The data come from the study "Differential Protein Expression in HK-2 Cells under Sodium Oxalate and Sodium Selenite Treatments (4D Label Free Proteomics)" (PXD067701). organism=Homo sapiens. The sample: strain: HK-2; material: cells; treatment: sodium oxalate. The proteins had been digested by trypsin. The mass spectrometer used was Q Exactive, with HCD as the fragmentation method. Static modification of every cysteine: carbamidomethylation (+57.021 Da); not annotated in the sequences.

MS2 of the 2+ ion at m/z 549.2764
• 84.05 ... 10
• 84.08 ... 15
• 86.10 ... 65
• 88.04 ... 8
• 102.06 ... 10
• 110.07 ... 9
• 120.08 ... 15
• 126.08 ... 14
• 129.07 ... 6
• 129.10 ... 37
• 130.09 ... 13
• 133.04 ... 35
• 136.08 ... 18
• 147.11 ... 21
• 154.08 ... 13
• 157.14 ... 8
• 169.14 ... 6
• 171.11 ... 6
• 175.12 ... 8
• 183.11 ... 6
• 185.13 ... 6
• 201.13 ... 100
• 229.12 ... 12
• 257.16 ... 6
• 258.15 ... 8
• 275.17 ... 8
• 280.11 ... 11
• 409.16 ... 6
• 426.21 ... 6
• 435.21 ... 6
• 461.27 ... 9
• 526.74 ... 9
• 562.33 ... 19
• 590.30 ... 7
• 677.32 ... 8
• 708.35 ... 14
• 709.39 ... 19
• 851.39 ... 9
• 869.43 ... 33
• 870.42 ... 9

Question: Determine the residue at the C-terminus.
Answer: K (lysine).

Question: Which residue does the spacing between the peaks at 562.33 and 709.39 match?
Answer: They sit 147.06 apart, and that matches phenylalanine (F) (residue mass 147.07).

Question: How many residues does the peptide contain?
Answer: Length: 9 residues.

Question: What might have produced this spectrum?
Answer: DICFTSVQK
Estimated confidence: 99%

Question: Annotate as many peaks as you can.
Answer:
147.11  y1
275.17  y2
461.27  y4
562.33  y5
709.39  y6
869.43  y7
435.21  y7^2
229.12  b2
129.10  y1-18
130.09  y1-17
257.16  y2-18
258.15  y2-17
426.21  y7-18^2
88.04  a1
201.13  a2
84.05  immonium Q-17
84.08  immonium K-17
86.10  immonium L/I
120.08  immonium F
133.04  immonium C(cam)

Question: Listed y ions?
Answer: y1, y2, y4, y5, y6 and y7.